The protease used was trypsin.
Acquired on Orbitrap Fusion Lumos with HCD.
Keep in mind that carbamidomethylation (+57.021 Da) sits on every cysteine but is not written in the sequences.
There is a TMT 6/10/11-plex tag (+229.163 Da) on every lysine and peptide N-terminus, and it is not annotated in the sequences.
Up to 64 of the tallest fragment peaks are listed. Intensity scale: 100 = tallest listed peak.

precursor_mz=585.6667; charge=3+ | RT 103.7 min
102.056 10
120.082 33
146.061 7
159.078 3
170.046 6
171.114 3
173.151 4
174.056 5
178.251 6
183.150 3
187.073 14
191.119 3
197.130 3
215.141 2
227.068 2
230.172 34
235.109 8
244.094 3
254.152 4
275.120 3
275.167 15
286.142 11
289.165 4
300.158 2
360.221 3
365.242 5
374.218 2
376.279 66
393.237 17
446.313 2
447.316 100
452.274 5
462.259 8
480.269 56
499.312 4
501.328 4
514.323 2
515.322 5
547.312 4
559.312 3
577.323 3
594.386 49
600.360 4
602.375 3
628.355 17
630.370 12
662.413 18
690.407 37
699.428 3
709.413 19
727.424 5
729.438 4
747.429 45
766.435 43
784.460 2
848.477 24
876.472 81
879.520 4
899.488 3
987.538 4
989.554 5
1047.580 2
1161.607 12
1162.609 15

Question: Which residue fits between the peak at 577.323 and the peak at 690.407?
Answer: Difference 113.084, in line with leucine or isoleucine (L/I) (residue mass 113.084).

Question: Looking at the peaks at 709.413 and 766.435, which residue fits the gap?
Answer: A gap of 57.022 fits glycine (G), residue mass 57.021.

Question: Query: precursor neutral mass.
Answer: From (m/z − 1.00728) × 3 we get 1753.978 Da.

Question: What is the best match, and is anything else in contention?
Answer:
- YSPIGELGDFAK [99%]

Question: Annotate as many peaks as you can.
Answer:
376.279 y1
447.316 y2
594.386 y3
709.413 y4
766.435 y5
879.520 y6
393.237 b1
480.269 b2
577.323 b3
690.407 b4
747.429 b5
876.472 b6
989.554 b7
1161.607 b9
1047.580 y8-H2O
462.259 b2-H2O
559.312 b3-H2O
365.242 a1
452.274 a2
662.413 a4
848.477 a6
159.078 int(GE-CO)
171.114 int(IG)
187.073 int(GE)
286.142 int(LGD)
300.158 int(IGE)
102.056 Imm-E
120.082 Imm-F
230.172 whole tag
1162.609 b9 M+1

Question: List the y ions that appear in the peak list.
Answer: y1, y2, y3, y4, y5 and y6.

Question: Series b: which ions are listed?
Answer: b1, b2, b3, b4, b5, b6, b7 and b9.

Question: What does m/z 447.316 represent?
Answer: Peak m/z 447.316 -> y2: the last 2 residues (AK), charge 1+.